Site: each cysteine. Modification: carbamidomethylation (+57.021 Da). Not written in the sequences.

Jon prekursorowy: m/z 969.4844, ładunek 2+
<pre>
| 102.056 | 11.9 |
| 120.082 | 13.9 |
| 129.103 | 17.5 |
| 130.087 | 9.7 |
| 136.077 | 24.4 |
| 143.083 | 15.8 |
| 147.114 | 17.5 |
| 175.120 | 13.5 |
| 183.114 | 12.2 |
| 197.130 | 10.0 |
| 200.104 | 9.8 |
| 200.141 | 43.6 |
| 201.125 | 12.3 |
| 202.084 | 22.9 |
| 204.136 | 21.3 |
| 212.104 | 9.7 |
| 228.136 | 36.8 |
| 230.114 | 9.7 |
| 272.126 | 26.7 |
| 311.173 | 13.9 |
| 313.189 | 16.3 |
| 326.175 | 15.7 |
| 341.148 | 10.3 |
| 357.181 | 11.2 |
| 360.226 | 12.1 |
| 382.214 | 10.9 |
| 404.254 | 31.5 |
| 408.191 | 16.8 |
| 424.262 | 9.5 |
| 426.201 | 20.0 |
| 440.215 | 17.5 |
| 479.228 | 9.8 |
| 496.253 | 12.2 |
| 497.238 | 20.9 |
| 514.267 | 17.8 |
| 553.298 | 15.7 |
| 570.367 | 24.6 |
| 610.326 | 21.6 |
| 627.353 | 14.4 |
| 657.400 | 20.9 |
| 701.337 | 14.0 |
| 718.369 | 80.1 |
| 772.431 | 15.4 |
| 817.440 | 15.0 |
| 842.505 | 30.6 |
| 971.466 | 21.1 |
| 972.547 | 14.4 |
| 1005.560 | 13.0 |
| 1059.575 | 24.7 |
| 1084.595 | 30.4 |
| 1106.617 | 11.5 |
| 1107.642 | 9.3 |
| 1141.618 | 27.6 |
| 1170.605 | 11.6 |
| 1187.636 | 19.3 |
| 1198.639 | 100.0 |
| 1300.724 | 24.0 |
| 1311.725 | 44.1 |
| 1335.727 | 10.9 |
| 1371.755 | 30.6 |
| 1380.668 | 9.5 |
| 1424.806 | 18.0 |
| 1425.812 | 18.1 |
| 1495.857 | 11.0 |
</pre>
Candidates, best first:
1. NLEDMTQTYPDLISIGK (confidence 0.99)
Error: +4.7 ppm
Share of listed intensity explained: 24%
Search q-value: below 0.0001
Protein: DNA ligase (CAALFM_C300830CA, A0A1D8PJ08)
Organism: Candida albicans
Observed mass: 1936.954 Da
Residues whose order the peaks leave open: N1-L2, D4-M5, T6-Q7, P10-I13, S14-I15
Fragment matches:
147.114	y1+
204.136	y2+
404.254	y4+
842.505	y8+
1005.560	y9+
1106.617	y10+
1335.727	y12+
228.136	b2+
357.181	b3+
129.103	y1-H2O+
130.087	y1-NH3+
200.141	a2+
326.175	PDL internal
102.056	imm E
136.077	imm Y

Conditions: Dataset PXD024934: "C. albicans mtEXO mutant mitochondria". The sample originates from Candida albicans. The sample: material: isolated mitochondria; extract: FASP trypsin digest. Digestion of the proteins employed trypsin. Fragmentation by HCD; spectra measured on LTQ Orbitrap Elite.